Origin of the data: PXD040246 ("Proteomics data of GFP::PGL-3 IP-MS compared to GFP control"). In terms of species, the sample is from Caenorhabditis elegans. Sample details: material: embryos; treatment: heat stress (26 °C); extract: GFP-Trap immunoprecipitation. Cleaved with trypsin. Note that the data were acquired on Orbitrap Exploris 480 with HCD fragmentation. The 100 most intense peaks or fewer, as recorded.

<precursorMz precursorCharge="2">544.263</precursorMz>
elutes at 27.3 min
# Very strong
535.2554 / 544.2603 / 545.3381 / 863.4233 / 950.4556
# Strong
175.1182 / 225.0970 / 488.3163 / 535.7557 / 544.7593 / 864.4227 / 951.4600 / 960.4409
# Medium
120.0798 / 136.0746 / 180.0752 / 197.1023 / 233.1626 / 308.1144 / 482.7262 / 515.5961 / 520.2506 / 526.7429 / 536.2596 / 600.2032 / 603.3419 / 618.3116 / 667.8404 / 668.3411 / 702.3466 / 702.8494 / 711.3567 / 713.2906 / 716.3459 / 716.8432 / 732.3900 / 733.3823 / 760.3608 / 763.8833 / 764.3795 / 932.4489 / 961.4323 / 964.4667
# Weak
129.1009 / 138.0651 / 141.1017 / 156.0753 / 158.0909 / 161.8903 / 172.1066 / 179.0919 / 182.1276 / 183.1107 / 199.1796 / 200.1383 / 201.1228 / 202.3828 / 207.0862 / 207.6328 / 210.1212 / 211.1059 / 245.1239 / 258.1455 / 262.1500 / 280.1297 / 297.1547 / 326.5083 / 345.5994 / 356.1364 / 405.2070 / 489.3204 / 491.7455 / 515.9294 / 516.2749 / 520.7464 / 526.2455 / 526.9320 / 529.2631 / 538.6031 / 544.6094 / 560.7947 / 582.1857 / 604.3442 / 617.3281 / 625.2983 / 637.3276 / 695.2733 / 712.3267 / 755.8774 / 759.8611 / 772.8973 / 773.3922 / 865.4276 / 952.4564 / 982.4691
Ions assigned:
y1-NH3 158.09
y1 175.12
internal-IS-H2O 183.11
a2 197.10
internal-IS 201.12
b2-H2O 207.09
b2 225.10
y2-NH3 245.12
y2 262.15
b3 356.14
y4 488.32
y4 M+1 489.32
parent-H2O++ 535.26
parent-H2O++ M+1 535.76
parent-H2O++ M+2 536.26
parent++ 544.26
parent++ M+1 544.76
b5 600.20
y5 603.34
y5 M+1 604.34
b6-H2O 695.27
b6 713.29
y6 732.39
y7 863.42
y7 M+1 864.42
y7 M+2 865.43
y8-H2O 932.45
y8 950.46
y8 M+1 951.46
y8 M+2 952.46
ID: HSMEDLISR [99%]
Formula: C44H74N14O16S
Calculated mass: 1086.5128 Da
Cleavages seen: 8 of 8
Source protein: F-box domain-containing protein (fbxc-50, O16541)
Location: 91-99
Observed mass: 1086.511 Da